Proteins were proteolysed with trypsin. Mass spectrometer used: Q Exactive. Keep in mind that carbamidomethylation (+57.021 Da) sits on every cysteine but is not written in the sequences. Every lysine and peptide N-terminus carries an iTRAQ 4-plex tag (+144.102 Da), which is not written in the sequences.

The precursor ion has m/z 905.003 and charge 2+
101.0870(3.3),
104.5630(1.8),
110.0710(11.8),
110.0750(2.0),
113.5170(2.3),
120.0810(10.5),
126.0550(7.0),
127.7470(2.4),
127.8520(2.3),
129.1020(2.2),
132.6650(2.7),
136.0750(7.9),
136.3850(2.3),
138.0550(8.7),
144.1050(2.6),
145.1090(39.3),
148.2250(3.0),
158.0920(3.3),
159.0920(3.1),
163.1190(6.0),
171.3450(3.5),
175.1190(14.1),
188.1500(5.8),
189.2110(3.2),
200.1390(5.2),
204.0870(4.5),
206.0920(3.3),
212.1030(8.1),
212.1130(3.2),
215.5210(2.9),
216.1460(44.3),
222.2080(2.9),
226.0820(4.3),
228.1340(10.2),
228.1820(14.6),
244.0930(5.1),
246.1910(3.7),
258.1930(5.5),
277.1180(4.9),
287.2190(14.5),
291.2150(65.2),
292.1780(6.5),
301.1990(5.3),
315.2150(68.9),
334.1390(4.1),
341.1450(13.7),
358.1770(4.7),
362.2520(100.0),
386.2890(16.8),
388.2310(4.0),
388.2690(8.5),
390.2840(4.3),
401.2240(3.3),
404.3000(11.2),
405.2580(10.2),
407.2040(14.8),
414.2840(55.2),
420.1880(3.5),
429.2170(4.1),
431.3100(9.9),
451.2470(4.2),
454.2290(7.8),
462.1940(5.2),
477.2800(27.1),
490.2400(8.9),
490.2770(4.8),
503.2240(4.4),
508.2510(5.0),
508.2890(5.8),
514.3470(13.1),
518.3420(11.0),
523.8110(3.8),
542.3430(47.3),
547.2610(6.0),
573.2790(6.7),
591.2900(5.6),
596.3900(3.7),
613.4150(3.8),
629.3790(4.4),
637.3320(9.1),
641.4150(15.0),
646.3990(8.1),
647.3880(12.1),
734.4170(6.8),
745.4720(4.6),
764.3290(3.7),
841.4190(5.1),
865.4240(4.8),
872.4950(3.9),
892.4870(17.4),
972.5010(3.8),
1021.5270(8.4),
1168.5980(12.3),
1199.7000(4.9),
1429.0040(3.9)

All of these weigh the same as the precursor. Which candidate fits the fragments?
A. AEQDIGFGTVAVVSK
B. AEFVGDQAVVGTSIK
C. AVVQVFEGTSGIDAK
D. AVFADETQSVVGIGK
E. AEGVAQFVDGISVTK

AVVQVFEGTSGIDAK, option C.

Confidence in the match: 99%
Fragment ions:
mz,ion
362.2520,y2
315.2150,b2
291.2150,y1
414.2840,b3
542.3430,b4
216.1460,b1
145.1090,whole tag
477.2800,y3
892.4870,y8
386.2890,a3
641.4150,b5
287.2190,a2
514.3470,a4
1168.5980,y10
647.3880,y5
120.0810,Imm-F
228.1340,int. VQ
1021.5270,y9
734.4170,y6
188.1500,a1
200.1390,int. VQ-CO
277.1180,int. FE
629.3790,y5-H2O
334.1390,int. FEG
613.4150,a5